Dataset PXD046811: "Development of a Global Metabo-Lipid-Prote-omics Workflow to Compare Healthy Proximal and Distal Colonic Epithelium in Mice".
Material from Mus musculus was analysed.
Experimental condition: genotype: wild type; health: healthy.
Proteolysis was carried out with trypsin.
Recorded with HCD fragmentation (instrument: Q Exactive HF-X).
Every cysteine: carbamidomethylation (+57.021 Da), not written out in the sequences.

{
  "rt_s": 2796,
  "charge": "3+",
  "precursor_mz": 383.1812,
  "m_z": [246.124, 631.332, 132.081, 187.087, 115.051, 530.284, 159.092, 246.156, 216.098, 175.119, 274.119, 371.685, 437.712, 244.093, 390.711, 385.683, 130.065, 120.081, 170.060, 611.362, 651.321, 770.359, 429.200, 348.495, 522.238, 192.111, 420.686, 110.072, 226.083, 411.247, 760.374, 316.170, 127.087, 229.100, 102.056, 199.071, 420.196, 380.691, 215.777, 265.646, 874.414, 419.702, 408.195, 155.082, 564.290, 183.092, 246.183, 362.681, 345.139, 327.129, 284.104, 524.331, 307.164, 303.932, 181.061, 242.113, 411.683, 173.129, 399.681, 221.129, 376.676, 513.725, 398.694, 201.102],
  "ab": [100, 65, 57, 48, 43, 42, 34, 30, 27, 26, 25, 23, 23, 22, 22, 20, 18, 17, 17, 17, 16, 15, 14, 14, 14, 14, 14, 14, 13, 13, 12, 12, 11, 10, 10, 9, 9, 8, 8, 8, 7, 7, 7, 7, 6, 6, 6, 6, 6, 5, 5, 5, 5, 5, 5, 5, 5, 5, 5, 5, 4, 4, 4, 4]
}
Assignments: 102.056 is Imm-E, 110.072 is Imm-H, 120.081 is Imm-F, 159.092 is Imm-W, 175.119 is y1, 192.111 is y3²⁺, 216.098 is int(NE-CO), 226.083 is int(NE-H2O), 244.093 is int(NE), 246.124 is a2, 246.156 is y2, 265.646 is y4²⁺, 274.119 is b2, 307.164 is y5-H2O²⁺, 316.170 is y5²⁺, 327.129 is int(NET-H2O), 345.139 is int(NET), 371.685 is y6-H2O²⁺, 380.691 is y6²⁺, 429.200 is y7-NH3²⁺, 437.712 is y7²⁺, 522.238 is y8-NH3²⁺, 530.284 is y4, 631.332 is y5, 760.374 is y6, 874.414 is y7
Candidate: SWNETFHAR (confidence 0.99)
PTMs: none | Bonds covered: 7 of 8 | From protein: ATP synthase peripheral stalk subunit d, mitochondrial (Atp5pd, Q9DCX2)